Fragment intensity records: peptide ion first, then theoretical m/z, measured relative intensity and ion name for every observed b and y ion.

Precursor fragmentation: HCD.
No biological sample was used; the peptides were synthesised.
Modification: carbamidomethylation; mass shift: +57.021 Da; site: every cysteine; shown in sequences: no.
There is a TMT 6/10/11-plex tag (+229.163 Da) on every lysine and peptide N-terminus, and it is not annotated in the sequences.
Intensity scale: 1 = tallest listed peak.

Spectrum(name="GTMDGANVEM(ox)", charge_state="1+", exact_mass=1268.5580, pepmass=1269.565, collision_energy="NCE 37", mz_values=[166.053, 287.192, 388.239, 519.280, 634.307, 691.328, 762.365, 876.408, 975.477, 1104.519], intensity_values=[0.010, 0.100, 0.210, 0.150, 1.000, 0.320, 0.330, 0.760, 0.240, 0.110], assignment=["y1+", "b1+", "b2+", "b3+", "b4+", "b5+", "b6+", "b7+", "b8+", "b9+"])

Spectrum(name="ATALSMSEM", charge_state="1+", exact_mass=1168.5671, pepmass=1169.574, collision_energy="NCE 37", mz_values=[301.207, 402.255, 473.292, 586.376, 673.408, 804.449, 891.481, 1020.523], intensity_values=[0.400, 0.680, 1.000, 0.590, 0.500, 0.100, 0.100, 0.030], assignment=["b1+", "b2+", "b3+", "b4+", "b5+", "b6+", "b7+", "b8+"])

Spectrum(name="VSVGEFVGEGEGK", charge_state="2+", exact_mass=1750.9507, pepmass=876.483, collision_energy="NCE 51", mz_values=[329.239, 376.276, 416.271, 433.297, 515.339, 562.340, 572.361, 619.361, 701.403, 748.404, 805.425, 848.472], intensity_values=[1.000, 0.100, 0.910, 0.210, 0.170, 0.030, 0.320, 0.070, 0.290, 0.010, 0.030, 0.040], assignment=["b1+", "y1+", "b2+", "y2+", "b3+", "y3+", "b4+", "y4+", "b5+", "y5+", "y6+", "b6+"])

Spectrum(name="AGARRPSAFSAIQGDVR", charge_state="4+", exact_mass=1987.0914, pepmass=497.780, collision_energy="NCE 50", mz_values=[120.081, 175.119, 274.187, 280.178, 293.187, 301.207, 309.189, 332.868, 358.229, 371.238, 381.891, 389.214, 410.902, 429.266, 446.236, 463.280, 498.799, 572.333, 574.294, 585.367, 615.849, 651.367, 687.378, 758.416], intensity_values=[0.310, 0.470, 1.000, 0.010, 0.020, 0.060, 0.030, 0.020, 0.040, 0.020, 0.020, 0.020, 0.020, 0.050, 0.040, 0.050, 0.050, 0.030, 0.090, 0.050, 0.080, 0.020, 0.020, 0.010], assignment=["imm F", "y1+", "y2+", "b6+++", "b4++", "b1+", "b7+++", "b8+++", "b2+", "b5++", "b9+++", "y3+", "b10+++", "b3+", "y4+", "b7++", "b8++", "b9++", "y5+", "b4+", "b10++", "b11++", "y6+", "y7+"])

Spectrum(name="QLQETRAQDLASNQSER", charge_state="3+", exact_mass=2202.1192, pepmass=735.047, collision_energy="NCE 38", mz_values=[175.119, 358.229, 471.313, 493.285, 599.371, 633.295, 650.346, 706.888, 720.327, 728.414, 738.363, 742.407, 785.923, 791.364, 829.462, 842.944, 866.914, 904.448, 906.974, 923.456, 1015.011, 1019.475, 1218.571], intensity_values=[0.500, 0.357, 0.214, 0.143, 0.286, 0.071, 1.000, 0.214, 0.214, 0.571, 0.857, 0.286, 0.143, 0.286, 0.071, 0.143, 0.071, 0.571, 0.071, 0.214, 0.143, 0.143, 0.143], assignment=["y1+", "b1+", "b2+", "b6++", "b3+", "y5+", "b9++", "b10++", "y6+", "b4+", "y13++", "b11++", "b12++", "y7+", "b5+", "b13++", "y15++", "y8+", "b14++", "y16++", "b16++", "y9+", "y11+"])

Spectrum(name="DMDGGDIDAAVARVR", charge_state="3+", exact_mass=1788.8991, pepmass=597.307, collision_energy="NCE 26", mz_values=[175.119, 274.187, 300.701, 336.219, 345.197, 371.738, 429.251, 476.238, 485.793, 501.326, 591.265, 600.328, 671.431, 705.307, 723.362, 758.867, 808.401, 820.334, 1048.445], intensity_values=[0.130, 0.020, 0.020, 0.030, 0.040, 1.000, 0.030, 0.010, 0.620, 0.040, 0.100, 0.160, 0.020, 0.010, 0.020, 0.030, 0.050, 0.150, 0.060], assignment=["y1+", "y2+", "y5++", "y6++", "b1+", "y7++", "y8++", "b2+", "y9++", "y4+", "b3+", "y12++", "y6+", "b5+", "y14++", "b13++", "b14++", "b6+", "b8+"])

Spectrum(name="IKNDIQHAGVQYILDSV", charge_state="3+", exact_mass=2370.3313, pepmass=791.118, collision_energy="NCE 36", mz_values=[118.086, 205.118, 320.145, 343.254, 465.295, 521.837, 585.866, 654.395, 689.914, 718.425, 767.959, 831.988, 913.520, 929.582, 970.062, 1042.666, 1170.725], intensity_values=[0.083, 0.417, 0.083, 0.042, 0.583, 0.167, 0.958, 0.875, 0.625, 0.917, 0.958, 1.000, 0.458, 0.125, 0.083, 0.042, 0.167], assignment=["y1+", "y2+", "y3+", "b1+", "b4++", "b5++", "b6++", "b7++", "b8++", "b9++", "b10++", "b11++", "b12++", "b4+", "b13++", "b5+", "b6+"])

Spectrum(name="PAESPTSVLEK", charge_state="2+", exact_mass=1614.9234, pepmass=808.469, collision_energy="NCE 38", mz_values=[327.223, 376.276, 398.260, 505.318, 527.303, 614.335, 618.402, 711.387, 717.471, 804.503, 812.435, 899.467, 905.551, 998.536, 1002.603, 1089.635, 1111.620, 1218.678, 1240.662, 1289.715], intensity_values=[0.040, 0.850, 0.520, 0.410, 1.000, 0.570, 0.430, 0.020, 0.130, 0.160, 0.100, 0.220, 0.060, 0.150, 0.330, 0.170, 0.100, 0.050, 0.080, 0.030], assignment=["b1+", "y1+", "b2+", "y2+", "b3+", "b4+", "y3+", "b5+", "y4+", "y5+", "b6+", "b7+", "y6+", "b8+", "y7+", "y8+", "b9+", "y9+", "b10+", "y10+"])